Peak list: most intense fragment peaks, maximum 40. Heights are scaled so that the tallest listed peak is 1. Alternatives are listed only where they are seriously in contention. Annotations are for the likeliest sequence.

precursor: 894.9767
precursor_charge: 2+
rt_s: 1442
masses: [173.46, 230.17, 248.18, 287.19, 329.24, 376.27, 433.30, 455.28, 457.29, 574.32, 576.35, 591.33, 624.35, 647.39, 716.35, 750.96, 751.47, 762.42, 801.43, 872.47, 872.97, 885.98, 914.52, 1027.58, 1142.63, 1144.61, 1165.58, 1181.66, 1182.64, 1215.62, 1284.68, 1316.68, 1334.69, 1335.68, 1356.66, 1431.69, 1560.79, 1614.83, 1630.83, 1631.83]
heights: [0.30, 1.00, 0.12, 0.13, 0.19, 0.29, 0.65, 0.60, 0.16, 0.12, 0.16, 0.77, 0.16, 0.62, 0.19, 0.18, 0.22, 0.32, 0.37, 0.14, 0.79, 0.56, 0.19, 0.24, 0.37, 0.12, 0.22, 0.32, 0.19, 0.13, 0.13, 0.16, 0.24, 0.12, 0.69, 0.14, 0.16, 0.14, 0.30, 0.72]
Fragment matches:
| m/z | ion |
|---|---|
| 230.17 | whole tag |
| 1356.66 | b11 |
| 433.30 | y2 |
| 885.98 | parent-H2O++ |
| 376.27 | y1 |
| 1316.68 | y11 |
| 1215.62 | y10 |
| 287.19 | b1 |
| 1144.61 | y9 |
| 574.32 | b3 |
Putative peptide: (+229.16)-GWTASTTATIDGK(+229.16) with a sodium ion in place of a proton (+21.982 Da); the site is not settled
Probability: 90%
Other contenders: none
Neutral mass: 1787.939 Da

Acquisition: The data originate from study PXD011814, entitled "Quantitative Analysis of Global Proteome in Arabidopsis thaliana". The sample analysed here came from Arabidopsis thaliana. Sample conditions: material: seedling. Digestion enzyme: trypsin. The peptide ions were fragmented by HCD; the mass spectrometer was Q Exactive.